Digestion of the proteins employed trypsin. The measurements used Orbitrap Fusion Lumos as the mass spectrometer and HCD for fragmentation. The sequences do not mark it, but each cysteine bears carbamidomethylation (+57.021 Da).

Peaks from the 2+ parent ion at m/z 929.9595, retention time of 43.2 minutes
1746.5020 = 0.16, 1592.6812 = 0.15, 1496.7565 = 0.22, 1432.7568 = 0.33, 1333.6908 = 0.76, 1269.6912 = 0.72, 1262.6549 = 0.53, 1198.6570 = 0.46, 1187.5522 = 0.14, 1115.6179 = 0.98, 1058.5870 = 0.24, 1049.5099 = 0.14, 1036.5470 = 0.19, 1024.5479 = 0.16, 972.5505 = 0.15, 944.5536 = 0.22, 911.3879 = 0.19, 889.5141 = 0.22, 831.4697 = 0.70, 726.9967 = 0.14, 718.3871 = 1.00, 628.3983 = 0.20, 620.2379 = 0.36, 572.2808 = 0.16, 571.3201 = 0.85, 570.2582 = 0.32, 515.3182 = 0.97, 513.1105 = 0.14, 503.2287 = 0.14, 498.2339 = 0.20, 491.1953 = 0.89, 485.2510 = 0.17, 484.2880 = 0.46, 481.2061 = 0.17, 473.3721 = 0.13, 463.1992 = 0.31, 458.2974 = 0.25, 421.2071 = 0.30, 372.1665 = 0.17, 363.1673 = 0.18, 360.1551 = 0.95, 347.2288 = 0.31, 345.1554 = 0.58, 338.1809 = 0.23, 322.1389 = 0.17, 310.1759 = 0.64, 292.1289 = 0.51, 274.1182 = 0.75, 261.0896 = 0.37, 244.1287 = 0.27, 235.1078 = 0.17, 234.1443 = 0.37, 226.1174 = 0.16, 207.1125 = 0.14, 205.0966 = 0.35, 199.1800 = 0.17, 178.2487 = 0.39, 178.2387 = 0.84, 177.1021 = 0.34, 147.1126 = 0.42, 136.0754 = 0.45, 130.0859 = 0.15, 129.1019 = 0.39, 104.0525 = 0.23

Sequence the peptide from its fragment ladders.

The precursor has m/z 929.9595 and charge 2+, which gives a neutral mass of 1857.904 Da.

Here is the y series, read from the C-terminus and starting from water plus a proton (19.018):
y1 147.1126: +128.0948 = K
y2 234.1443: +87.0317 = S
y3 347.2288: +113.0845 = L/I
y4 484.2880: +137.0592 = H
y5 571.3201: +87.0321 = S
y6 718.3871: +147.0670 = F
y7 831.4697: +113.0826 = L/I
y8 944.5536: +113.0839 = L/I
y10 1115.6179: +171.0643 = a mass that would fit G + N
y11 1262.6549: +147.0370 = M(+15.99)
y12 1333.6908: +71.0359 = A
y13 1496.7565: +163.0657 = Y
Final y -> MH+: 362.16 = unidentified residues

b series from the N-terminal end, starting value H+ (1.007):
b2 205.0966: +204.0893 = a mass that would fit F + G
b3 292.1289: +87.0323 = S
b4 363.1673: +71.0384 = A

Partial sequence: <204.0893>SAYAM[Oxidation]<171.0643>LLFSHLSK. Read L as L or I.

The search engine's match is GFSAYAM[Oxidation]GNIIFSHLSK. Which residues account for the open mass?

GF weighs 204.090, for the gap of 204.0893.
GN weighs 171.064, for the gap of 171.0643.
The peptide's calculated mass is 1857.908 Da.

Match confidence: secure, 99%
Labelled peaks: 104.0525 -> imm(M) | 129.1019 -> y1-H2O | 130.0859 -> y1-NH3 | 136.0754 -> imm(Y) | 147.1126 -> y1 | 177.1021 -> a2 | 205.0966 -> b2 | 207.1125 -> int. FS-CO | 234.1443 -> y2 | 235.1078 -> int. FS | 274.1182 -> b3-H2O | 292.1289 -> b3 | 322.1389 -> int. SAY | 338.1809 -> int. SHL | 345.1554 -> b4-H2O | 347.2288 -> y3 | 363.1673 -> b4 | 372.1665 -> int. FSH | 484.2880 -> y4 | 485.2510 -> int. IFSH | 571.3201 -> y5 | 718.3871 -> y6 | 831.4697 -> y7 | 944.5536 -> y8 | 1115.6179 -> y10 | 1198.6570 -> y11-CH4SO | 1262.6549 -> y11 | 1269.6912 -> y12-CH4SO | 1333.6908 -> y12 | 1432.7568 -> y13-CH4SO | 1496.7565 -> y13